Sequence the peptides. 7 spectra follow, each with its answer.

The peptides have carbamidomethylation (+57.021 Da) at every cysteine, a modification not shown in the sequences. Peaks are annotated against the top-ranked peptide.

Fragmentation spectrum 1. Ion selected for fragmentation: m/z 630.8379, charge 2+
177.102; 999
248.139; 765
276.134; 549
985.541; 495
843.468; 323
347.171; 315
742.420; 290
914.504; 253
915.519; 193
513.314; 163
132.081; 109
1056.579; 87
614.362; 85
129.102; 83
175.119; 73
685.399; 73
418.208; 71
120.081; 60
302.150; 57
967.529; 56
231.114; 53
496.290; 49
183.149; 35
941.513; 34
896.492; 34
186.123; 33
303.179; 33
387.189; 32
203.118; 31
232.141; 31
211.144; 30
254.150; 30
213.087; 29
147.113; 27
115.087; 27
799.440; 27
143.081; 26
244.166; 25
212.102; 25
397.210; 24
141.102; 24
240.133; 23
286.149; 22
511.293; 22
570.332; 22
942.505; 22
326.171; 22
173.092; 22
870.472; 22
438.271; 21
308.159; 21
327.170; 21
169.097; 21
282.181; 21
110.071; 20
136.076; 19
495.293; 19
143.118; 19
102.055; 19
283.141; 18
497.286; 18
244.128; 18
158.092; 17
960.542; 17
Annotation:
175.119: y_1
232.141: y_2
347.171: y_3
418.208: y_4
742.420: b_6
843.468: b_7
914.504: b_8
158.092: y_1-NH3
240.133: b_2-NH3
896.492: b_8-H2O
102.055: Imm-E
Best match: KQVETRTADGR (prob. 98%)
Explained intensity: 23%

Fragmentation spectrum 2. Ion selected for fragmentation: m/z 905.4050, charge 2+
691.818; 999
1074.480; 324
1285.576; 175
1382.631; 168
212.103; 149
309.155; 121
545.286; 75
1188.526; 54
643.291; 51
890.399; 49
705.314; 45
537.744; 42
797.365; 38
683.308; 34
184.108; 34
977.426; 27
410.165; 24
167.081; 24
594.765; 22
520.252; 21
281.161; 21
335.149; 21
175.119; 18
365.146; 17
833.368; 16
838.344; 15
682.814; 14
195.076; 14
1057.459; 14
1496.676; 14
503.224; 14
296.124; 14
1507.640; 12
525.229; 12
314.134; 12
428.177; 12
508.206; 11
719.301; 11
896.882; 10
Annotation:
175.119: y_1
335.149: y_2
545.286: y_4
705.314: y_5
890.399: y_7
1074.480: y_9
537.744: y_9^2+
1188.526: y_10
594.765: y_10^2+
1285.576: y_11
643.291: y_11^2+
1382.631: y_12
691.818: y_12^2+
1496.676: y_13
797.365: y_14^2+
314.134: b_3
428.177: b_4
525.229: b_5
977.426: b_10
1057.459: y_9-NH3
682.814: y_12-H2O^2+
683.308: y_12-NH3^2+
296.124: b_3-H2O
410.165: b_4-H2O
508.206: b_5-NH3
719.301: b_7-NH3
896.882: precursor-NH3^2+
184.108: internal PN-CO
212.103: internal PN
309.155: internal PNP
520.252: internal PNPPN
Best match: ESPNPPNPSGQCPICR (prob. 99%)
Explained intensity: 95%

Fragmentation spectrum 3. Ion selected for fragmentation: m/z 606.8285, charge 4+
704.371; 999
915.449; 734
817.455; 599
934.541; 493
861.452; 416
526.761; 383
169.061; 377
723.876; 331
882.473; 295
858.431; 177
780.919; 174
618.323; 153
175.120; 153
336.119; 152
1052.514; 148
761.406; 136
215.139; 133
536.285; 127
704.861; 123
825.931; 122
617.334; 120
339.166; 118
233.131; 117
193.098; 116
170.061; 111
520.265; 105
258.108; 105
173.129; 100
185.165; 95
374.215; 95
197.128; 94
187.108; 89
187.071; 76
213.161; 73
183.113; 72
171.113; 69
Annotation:
175.120: y_1
858.431: y_7
915.449: y_8
1052.514: y_9
526.761: y_9^2+
704.371: b_6
817.455: b_7
171.113: internal LG
185.165: internal VL-CO
197.128: internal TL-H2O
213.161: internal VL
215.139: internal TL
258.108: internal QE
336.119: internal GYD
Best match: RVLGYDLLELSLHGPQETLDR (prob. 90%)
Explained intensity: 50%

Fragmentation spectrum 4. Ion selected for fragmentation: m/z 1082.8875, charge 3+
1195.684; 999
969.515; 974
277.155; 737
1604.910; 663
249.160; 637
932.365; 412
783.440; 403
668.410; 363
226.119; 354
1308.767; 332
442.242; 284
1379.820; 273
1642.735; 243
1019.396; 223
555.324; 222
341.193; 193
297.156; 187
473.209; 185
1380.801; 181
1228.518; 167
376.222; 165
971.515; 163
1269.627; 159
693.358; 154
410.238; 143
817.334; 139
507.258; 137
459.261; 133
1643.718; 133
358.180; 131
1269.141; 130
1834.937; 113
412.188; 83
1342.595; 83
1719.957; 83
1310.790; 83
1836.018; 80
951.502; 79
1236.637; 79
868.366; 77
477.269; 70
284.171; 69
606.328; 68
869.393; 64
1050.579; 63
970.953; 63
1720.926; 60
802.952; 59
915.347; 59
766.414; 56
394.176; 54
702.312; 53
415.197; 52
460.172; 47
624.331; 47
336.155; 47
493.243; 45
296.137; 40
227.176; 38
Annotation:
284.171: y_2
341.193: y_3
442.242: y_4
555.324: y_5
668.410: y_6
783.440: y_7
969.515: y_8
1195.684: y_10
1308.767: y_11
1379.820: y_12
1604.910: y_14
802.952: y_14^2+
1719.957: y_15
277.155: b_2
376.222: b_3
477.269: b_4
624.331: b_5
1642.735: b_14
766.414: y_7-NH3
951.502: y_8-H2O
459.261: b_4-H2O
606.328: b_5-H2O
693.358: b_6-H2O
249.160: a_2
226.119: internal PQ
227.176: internal II
296.137: internal TGH
297.156: internal PQA
336.155: internal TFS
358.180: internal PLM(ox)
410.238: internal PQAI
415.197: internal IWD
473.209: internal PLM(ox)D
702.312: internal PLM(ox)DTQ
Best match: YLVTFSPLM(ox)DTQDDPQAIIIWDILTGHK (prob. 99%)
Explained intensity: 75%

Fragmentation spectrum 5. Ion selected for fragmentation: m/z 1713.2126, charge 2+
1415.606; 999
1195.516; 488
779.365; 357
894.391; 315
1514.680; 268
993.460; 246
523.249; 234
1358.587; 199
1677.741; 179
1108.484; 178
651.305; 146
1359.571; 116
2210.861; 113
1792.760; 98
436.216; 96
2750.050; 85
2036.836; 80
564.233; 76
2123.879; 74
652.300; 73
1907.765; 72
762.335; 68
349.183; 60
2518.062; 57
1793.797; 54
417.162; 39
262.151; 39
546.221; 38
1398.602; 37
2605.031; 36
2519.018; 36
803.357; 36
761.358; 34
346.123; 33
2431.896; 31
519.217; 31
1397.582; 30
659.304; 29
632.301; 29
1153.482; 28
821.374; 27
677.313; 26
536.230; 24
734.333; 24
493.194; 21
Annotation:
262.151: y_2
349.183: y_3
436.216: y_4
523.249: y_5
651.305: y_6
779.365: y_7
894.391: y_8
993.460: y_9
1108.484: y_10
1195.516: y_11
1358.587: y_12
1415.606: y_13
1514.680: y_14
1677.741: y_15
1792.760: y_16
1907.765: y_17
2036.836: y_18
2123.879: y_19
2605.031: y_24
417.162: b_4
564.233: b_5
677.313: b_6
734.333: b_7
821.374: b_8
761.358: y_7-H2O
762.335: y_7-NH3
1397.582: y_13-H2O
546.221: b_5-H2O
659.304: b_6-H2O
803.357: b_8-H2O
346.123: internal TED
493.194: internal TEDF
Best match: ATEDFLGSSSGYSSEDDYVGYSDVDQQSSSSR (prob. 99%)
Explained intensity: 87%

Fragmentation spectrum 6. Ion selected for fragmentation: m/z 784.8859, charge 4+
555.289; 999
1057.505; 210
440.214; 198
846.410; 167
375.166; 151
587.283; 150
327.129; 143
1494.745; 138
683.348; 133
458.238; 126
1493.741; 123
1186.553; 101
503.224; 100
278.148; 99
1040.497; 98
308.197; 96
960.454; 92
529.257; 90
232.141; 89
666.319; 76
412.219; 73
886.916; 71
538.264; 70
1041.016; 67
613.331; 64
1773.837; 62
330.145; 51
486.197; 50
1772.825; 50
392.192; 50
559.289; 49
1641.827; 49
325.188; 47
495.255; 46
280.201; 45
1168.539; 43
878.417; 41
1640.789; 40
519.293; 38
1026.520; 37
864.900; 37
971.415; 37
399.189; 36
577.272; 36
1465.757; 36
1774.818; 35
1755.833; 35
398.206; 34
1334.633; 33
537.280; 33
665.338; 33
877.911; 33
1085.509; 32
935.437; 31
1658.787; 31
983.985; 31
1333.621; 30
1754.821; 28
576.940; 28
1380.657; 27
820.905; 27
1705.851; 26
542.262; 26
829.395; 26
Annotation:
232.141: y_2
458.238: y_4
555.289: y_5
278.148: y_5^2+
683.348: y_6
846.410: y_7
1057.505: y_9
529.257: y_9^2+
1465.757: y_13
327.129: b_3
440.214: b_4
587.283: b_5
960.454: b_8
1772.825: b_15
886.916: b_15^2+
935.437: b_16^2+
537.280: y_5-H2O
538.264: y_5-NH3
665.338: y_6-H2O
666.319: b_6-H2O
1754.821: b_15-H2O
877.911: b_15-H2O^2+
412.219: a_4
559.289: a_5
308.197: internal PPI
325.188: internal PNL
375.166: internal PNY
503.224: internal PNYQ
519.293: internal PPIPN
878.417: b_15-H2O^2+ 13C
1755.833: b_15-H2O 13C
1773.837: b_15 13C
Best match: DPNLFPFEKEGPHYTPPIPNYQPPEGR (prob. 99%)
Explained intensity: 70%

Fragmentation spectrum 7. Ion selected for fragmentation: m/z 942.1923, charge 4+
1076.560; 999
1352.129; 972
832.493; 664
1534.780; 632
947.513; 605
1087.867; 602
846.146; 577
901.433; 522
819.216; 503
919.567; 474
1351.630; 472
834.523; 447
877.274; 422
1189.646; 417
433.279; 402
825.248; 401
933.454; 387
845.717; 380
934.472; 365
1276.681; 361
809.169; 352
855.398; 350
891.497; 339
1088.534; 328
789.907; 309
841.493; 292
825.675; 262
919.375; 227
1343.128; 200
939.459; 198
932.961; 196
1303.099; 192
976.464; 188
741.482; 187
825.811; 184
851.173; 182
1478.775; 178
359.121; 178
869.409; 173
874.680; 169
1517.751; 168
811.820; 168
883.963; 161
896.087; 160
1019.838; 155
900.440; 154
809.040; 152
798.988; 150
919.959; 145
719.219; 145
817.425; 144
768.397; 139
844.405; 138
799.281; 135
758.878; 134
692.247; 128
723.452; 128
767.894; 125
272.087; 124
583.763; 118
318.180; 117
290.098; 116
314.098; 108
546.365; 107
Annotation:
433.279: y_4
546.365: y_5
832.493: y_8
947.513: y_9
1076.560: y_10
1189.646: y_11
1276.681: y_12
1534.780: y_15
767.894: y_15^2+
817.425: y_16^2+
1303.099: y_25^2+
1351.630: y_26^2+
901.433: y_26^3+
290.098: b_3
1517.751: y_15-NH3
758.878: y_15-H2O^2+
939.459: y_19-NH3^2+
1343.128: y_26-NH3^2+
272.087: b_3-H2O
359.121: b_4-H2O
692.247: b_7-H2O
318.180: internal GFL
768.397: y_15^2+ 13C
1352.129: y_26^2+ 13C
Best match: SDSSEGFLQLPHQDSQDSSSVGSNSLEDGQTLGTKK (prob. 90%)
Explained intensity: 44%

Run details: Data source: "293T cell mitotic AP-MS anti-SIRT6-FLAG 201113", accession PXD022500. Source species: Homo sapiens. Protease: trypsin. Measured on Q Exactive HF (HCD).